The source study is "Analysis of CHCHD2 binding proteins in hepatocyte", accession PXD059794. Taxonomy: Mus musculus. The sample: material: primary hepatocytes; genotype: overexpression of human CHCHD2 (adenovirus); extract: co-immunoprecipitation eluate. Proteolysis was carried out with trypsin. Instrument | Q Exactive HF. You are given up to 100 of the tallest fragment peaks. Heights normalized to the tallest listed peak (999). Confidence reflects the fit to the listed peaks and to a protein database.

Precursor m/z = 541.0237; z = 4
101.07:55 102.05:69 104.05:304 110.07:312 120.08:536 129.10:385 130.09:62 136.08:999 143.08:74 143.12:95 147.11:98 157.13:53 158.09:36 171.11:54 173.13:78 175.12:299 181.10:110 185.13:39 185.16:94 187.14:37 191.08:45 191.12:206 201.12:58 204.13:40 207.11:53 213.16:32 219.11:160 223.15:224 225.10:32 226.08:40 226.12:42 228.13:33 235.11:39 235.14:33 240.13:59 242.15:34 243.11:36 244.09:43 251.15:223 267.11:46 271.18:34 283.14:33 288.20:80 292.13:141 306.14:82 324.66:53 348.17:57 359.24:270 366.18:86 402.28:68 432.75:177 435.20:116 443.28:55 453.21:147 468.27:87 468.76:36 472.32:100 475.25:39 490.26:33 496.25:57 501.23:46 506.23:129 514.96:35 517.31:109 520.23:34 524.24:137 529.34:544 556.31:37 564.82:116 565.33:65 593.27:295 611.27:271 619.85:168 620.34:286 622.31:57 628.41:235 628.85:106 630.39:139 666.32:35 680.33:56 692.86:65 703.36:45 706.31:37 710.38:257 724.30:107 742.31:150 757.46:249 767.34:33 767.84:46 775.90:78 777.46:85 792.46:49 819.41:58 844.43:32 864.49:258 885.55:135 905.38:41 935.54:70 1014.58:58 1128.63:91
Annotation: 175.12 is y1, 288.20 is y2, 359.24 is y3, 472.32 is y4, 529.34 is y5, 628.41 is y6, 757.46 is y7, 885.55 is y8, 443.28 is y8(2+), 1014.58 is y9, 1128.63 is y10, 564.82 is y10(2+), 628.85 is y11(2+), 710.38 is y12(2+), 775.90 is y13(2+), 819.41 is y14(2+), 251.15 is b2, 366.18 is b3, 453.21 is b4, 524.24 is b5, 611.27 is b6, 306.14 is b6(2+), 742.31 is b7, 905.38 is b8, 767.34 is b13(2+), 158.09 is y1-NH3, 271.18 is y2-NH3, 556.31 is y10-NH3(2+), 619.85 is y11-H2O(2+), 620.34 is y11-NH3(2+), 348.17 is b3-H2O, 435.20 is b4-H2O, 506.23 is b5-H2O, 593.27 is b6-H2O, 724.30 is b7-H2O, 223.15 is a2, 496.25 is a5, 143.12 is internal-GL-CO, 157.13 is internal-LA-CO, 171.11 is internal-GL, 185.13 is internal-LA, 226.08 is internal-NE-H2O, 242.15 is internal-GLA, 243.11 is internal-QN, 244.09 is internal-NE, 292.13 is internal-YQ, 501.23 is internal-NEKE, 101.07 is immonium Q, 102.05 is immonium E, 104.05 is immonium M, 110.07 is immonium H, 136.08 is immonium Y
Assignment: HIDSASMYQNEKEVGLAIR
Confidence in the match: confident, 99%
Could also be: none in contention
PTMs: none | Monoisotopic mass: 2160.0634 Da | Precursor mass error: +1.1 ppm | From protein: Estradiol 17 beta-dehydrogenase 5 (Akr1c6, P70694) | Species: Mus musculus | Observed mass: 2160.066 Da | Order taken from the database: H1-I2
Further peaks fit a co-eluting peptide: FASFIDKVR, charge 2, m/z 541.80; its peaks: 219.11 is b2, 402.28 is y3, 517.31 is y4, 630.39 is y5, 777.46 is y6, 864.49 is y7